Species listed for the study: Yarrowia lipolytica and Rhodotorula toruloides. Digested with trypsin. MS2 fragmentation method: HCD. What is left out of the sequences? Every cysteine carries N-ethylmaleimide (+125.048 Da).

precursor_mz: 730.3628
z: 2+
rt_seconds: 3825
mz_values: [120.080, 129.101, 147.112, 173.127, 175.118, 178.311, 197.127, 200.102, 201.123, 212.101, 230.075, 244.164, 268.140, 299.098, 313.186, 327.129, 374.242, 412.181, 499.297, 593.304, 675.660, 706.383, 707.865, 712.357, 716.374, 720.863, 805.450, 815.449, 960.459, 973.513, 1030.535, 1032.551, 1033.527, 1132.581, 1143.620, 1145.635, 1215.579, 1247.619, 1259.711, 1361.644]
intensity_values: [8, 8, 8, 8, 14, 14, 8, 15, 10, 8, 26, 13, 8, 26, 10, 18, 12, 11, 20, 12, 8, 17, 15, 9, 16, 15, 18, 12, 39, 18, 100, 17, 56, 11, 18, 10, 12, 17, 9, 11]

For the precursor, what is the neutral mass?
1458.711 Da [(m/z − 1.00728) × 2].

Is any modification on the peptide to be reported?
No modification to report.

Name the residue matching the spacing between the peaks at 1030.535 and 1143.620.
A residue mass of 113.084, that of leucine or isoleucine (L/I), matches the observed gap of 113.085.

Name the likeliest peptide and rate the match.
NDSIGGTVTCVIR
Assignment confidence: 99%

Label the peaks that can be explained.
y1 = 175.12; b2 = 230.08; b3-H2O = 299.10; b4-H2O = 412.18; y5 = 716.37; y6 = 815.45; y8 = 973.51; y9 = 1030.54; y10 = 1143.62

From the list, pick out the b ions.
b2.

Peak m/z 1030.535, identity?
m/z 1030.535 represents y9, namely the last 9 residues (GGTVTCVIR), charge 1+.

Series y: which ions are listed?
y1, y5, y6, y8, y9 and y10.

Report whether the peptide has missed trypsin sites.
Missed sites: 0.